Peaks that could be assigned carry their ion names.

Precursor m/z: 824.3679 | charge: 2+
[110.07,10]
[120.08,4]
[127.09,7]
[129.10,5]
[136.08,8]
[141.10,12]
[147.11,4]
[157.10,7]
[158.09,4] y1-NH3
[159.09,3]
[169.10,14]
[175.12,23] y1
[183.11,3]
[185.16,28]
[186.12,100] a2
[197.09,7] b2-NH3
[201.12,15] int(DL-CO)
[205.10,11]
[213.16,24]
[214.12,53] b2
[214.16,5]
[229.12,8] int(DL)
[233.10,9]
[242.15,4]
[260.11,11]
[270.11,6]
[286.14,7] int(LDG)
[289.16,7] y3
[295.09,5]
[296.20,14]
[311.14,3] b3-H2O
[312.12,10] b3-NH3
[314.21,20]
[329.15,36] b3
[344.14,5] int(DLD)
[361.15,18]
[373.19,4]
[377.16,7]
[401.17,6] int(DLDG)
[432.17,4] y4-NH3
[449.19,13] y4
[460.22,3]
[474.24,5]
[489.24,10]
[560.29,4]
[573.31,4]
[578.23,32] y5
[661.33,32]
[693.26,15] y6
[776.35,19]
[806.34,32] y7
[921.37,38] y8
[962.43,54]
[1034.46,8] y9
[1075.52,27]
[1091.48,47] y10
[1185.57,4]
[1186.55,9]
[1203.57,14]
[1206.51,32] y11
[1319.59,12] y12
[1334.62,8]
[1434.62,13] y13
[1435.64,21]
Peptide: NVDLDGLDLDEC[Carbamidomethyl]GGR
Posterior probability: 0.99
Modifications: carbamidomethylation on C12 | Formula: C65H106N20O28S | Calculated mass: 1646.7206 Da | Error: +0.4 ppm | Explained intensity: 54% | Backbone bonds with an ion: 12 of 14 | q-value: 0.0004 | Precursor neutral mass: 1646.721 Da | Residues the ladder does not order: N1-V2

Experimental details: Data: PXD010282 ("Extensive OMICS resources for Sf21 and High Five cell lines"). The study covers Spodoptera frugiperda and Trichoplusia ni. Proteogenomic resource study building genome assemblies and gene predictions for the insect cell lines Sf21 (Spodoptera frugiperda) and High Five (Trichoplusia ni). Deep proteomes of each cell line were acquired to validate predicted genes; there is no experimental treatment. Sample details: strain: Sf21; material: cells; extract: tryptic peptides, high pH reversed-phase prefractionated; method: MaxQuant Andromeda peak list, HCD FTMS. The proteins were cleaved with trypsin. The software merged each recognised isotope cluster into one peak at charge 1.